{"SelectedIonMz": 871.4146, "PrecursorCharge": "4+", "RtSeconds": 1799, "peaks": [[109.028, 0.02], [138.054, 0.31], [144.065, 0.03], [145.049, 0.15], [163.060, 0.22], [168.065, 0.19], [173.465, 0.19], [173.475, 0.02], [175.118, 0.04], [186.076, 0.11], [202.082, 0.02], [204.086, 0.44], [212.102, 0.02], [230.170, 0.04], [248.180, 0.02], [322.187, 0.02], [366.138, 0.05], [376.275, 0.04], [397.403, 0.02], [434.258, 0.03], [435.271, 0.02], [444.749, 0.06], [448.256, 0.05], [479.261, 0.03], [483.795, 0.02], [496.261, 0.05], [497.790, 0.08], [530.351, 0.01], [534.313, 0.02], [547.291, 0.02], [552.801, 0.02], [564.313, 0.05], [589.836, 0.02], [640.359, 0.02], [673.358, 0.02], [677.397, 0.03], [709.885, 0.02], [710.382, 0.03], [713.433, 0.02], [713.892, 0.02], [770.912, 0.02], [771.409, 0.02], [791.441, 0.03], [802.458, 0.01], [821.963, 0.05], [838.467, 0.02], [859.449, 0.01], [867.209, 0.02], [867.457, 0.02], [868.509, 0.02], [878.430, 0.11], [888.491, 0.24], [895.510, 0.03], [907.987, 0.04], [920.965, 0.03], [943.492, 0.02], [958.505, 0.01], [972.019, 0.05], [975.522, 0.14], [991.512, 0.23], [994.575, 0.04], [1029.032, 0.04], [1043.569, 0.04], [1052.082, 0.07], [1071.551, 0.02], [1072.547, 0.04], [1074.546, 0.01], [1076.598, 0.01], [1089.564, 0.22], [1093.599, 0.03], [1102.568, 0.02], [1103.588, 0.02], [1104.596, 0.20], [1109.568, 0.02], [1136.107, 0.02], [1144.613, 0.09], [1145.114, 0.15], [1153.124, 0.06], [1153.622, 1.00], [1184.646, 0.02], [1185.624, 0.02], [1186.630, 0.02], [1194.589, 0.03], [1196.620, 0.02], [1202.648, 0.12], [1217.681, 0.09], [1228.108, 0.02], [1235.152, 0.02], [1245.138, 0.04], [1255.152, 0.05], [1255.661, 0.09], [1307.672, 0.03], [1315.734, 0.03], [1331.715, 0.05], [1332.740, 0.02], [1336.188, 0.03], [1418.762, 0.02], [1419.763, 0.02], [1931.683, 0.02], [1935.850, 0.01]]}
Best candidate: (tmt)-N(HexNAc2Hex6)TTELILNSPNIEIFR picked at isotope +1 [90%]
Molecular formula: C143[13C]4H242N25[15N]O69
Monoisotopic mass: 3480.6331 Da
Matched intensity: 56%
From protein: Tyrosinase copper-binding domain-containing protein (CTHT_0018720, G0S2W4)
Position in protein: 252-267
Species: Chaetomium thermophilum
Fragment annotation: 138.054 [ox HexNAc fragment], 144.065 [ox HexNAc fragment], 168.065 [ox HexNAc-2H2O], 175.118 [y(1)], 186.076 [ox HexNAc-H2O], 202.082 [internal NS], 204.086 [ox HexNAc], 212.102 [internal PN], 230.170 [tag ion], 322.187 [y(2)], 366.138 [ox HexHexNAc], 435.271 [y(3)], 444.749 [y(7)++], 479.261 [y(8)-H2O++], 547.291 [y(4)-NH3], 564.313 [y(4)], 677.397 [y(5)], 770.912 [y(13)-NH3++], 771.409 [b(5)-NH3], 791.441 [y(6)], 888.491 [y(7)], 958.505 [y(8)-NH3], 975.522 [y(8)], 1052.082 [Y0++], 1071.551 [y(9)-H2O], 1072.547 [y(9)-NH3], 1089.564 [y(9)], 1153.622 [Y1++], 1184.646 [y(10)-H2O], 1185.624 [y(10)-NH3], 1186.630 [y(10)-NH3 M+1], 1202.648 [y(10)], 1255.152 [Y2++], 1255.661 [Y2++ M+1], 1315.734 [y(11)], 1336.188 [Y3++]

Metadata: The sample was obtained from Thermochaetoides thermophila. The sample: strain: CGMCC 3.17990; material: mycelium; medium: CCM medium; time: 3 days growth; temperature: 30, 50 and 55 °C mixed in one TMT set; fraction: 10. Proteins were digested with trypsin. Instrument and fragmentation method: Q Exactive Plus, HCD.